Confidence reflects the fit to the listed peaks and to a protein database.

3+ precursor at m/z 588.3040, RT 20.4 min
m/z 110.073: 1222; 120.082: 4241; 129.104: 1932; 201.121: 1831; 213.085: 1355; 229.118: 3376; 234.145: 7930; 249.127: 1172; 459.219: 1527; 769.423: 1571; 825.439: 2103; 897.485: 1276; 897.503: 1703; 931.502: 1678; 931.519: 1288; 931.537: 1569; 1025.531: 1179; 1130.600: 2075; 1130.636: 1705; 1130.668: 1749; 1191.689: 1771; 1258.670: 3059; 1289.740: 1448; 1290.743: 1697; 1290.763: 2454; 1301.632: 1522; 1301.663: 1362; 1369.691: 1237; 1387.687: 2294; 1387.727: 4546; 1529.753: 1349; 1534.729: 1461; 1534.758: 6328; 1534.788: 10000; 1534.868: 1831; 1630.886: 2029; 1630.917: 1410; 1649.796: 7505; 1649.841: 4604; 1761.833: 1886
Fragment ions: 234.15 (y2); 931.52 (y8); 1130.60 (y10); 1258.67 (y11); 1387.73 (y12); 1534.79 (y13); 1649.80 (y14); 229.12 (b2); 1529.75 (b13); 1369.69 (y12-H2O); 201.12 (a2); 120.08 (imm F)
Putative IDs:
1. LDFEQAQLERIADSK - very strong
Elemental formula: C76H123N21O27
Precursor error: +0.3 ppm
Cleavages seen: 7 of 14
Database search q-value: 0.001
Protein's organism: Homo sapiens

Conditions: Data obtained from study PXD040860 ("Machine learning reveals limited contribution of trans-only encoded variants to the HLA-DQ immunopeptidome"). Biological source: Homo sapiens. Recorded for this sample: run type: fraction series; strain: IHW09072; material: HLA-homozygous B lymphoblastoid cells; medium: RPMI with 15% fetal bovine serum and sodium pyruvate; extract: HLA-DQ-bound peptides (SPVL3 antibody affinity eluate); fraction: RP-HPLC fraction 22. Measurement was carried out with no protease digestion. Source instrument: TripleTOF 5600.